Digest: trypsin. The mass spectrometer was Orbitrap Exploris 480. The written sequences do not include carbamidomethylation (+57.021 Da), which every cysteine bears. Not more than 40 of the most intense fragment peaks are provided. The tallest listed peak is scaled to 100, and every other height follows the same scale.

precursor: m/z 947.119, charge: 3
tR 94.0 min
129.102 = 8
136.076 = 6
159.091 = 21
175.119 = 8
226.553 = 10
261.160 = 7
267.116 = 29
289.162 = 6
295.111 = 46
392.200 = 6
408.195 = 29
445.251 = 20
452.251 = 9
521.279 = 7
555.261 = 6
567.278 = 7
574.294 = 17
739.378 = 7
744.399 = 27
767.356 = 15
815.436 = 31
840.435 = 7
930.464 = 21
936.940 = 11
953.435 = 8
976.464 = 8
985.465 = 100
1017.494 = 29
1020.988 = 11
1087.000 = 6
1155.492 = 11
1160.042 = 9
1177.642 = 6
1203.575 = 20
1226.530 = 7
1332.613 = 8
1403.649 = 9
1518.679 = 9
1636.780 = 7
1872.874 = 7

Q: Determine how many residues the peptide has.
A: 25 residues in total.

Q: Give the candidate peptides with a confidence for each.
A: MYILFMAPPEKDAEWSDAGIEGVNR (prob. 99%)

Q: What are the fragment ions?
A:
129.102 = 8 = n/a
136.076 = 6 = immonium Y
159.091 = 21 = immonium W
175.119 = 8 = y1
226.553 = 10 = n/a
261.160 = 7 = internal-LF
267.116 = 29 = a2
289.162 = 6 = y2
295.111 = 46 = b2
392.200 = 6 = internal-LFM
408.195 = 29 = b3
445.251 = 20 = y4
452.251 = 9 = internal-PPEK
521.279 = 7 = b4
555.261 = 6 = n/a
567.278 = 7 = internal-PPEKD
574.294 = 17 = y5
739.378 = 7 = n/a
744.399 = 27 = y7
767.356 = 15 = n/a
815.436 = 31 = y8
840.435 = 7 = n/a
930.464 = 21 = y9
936.940 = 11 = y17^2+
953.435 = 8 = n/a
976.464 = 8 = y18-H2O^2+
985.465 = 100 = y18^2+
1017.494 = 29 = y10
1020.988 = 11 = y19^2+
1087.000 = 6 = n/a
1155.492 = 11 = n/a
1160.042 = 9 = y21^2+
1177.642 = 6 = n/a
1203.575 = 20 = y11
1226.530 = 7 = n/a
1332.613 = 8 = y12
1403.649 = 9 = y13
1518.679 = 9 = y14
1636.780 = 7 = b14
1872.874 = 7 = y17

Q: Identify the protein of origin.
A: Leucine--tRNA ligase (leuS, H9U9L7), residues 603 to 627.